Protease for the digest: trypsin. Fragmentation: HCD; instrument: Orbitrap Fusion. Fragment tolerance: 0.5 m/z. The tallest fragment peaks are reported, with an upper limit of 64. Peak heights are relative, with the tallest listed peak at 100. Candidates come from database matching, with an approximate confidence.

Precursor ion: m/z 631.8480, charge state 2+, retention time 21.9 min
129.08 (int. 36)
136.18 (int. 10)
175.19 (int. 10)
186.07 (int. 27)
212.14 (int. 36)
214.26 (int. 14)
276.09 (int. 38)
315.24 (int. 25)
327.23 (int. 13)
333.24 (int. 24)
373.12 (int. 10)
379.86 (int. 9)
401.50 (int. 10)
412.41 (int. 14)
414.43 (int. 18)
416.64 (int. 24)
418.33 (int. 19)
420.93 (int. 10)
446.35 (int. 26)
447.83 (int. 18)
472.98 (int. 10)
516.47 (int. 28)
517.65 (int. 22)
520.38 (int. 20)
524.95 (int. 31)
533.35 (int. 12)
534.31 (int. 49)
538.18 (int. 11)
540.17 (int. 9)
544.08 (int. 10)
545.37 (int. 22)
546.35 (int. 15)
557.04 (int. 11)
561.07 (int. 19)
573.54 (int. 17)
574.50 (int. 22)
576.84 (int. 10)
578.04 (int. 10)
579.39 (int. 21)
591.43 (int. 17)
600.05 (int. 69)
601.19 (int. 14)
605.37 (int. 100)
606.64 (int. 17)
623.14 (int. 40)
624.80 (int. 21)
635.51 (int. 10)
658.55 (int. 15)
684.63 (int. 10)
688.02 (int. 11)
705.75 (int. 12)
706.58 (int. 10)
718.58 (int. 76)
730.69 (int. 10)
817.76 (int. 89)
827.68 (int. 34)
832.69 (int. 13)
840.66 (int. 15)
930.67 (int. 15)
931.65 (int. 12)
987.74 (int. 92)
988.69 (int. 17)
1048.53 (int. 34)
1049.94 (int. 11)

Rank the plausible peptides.
M[Oxidation]KGIVLAGGSGTR [near certain]

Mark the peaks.
y1 (175.19), y2 or b2 (276.09), b3-H2O or y3-H2O (315.24), b3 or y3 (333.24), a4 (418.33), b4 (446.35), y6 (534.31), b5 (545.37), y7 (605.37), parent-H2O²⁺ (623.14), b6 (658.55), y8 (718.58), y9 (817.76), y10 or b10 (930.67), y11 (987.74), y11 M+1 (988.69)

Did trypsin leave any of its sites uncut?
Yes, 1; the enzyme did not cut after K2.

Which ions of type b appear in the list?
b4, b5 and b6.

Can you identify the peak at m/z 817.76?
m/z 817.76 is due to y9, that is, the last 9 residues (VLAGGSGTR), charge 1+.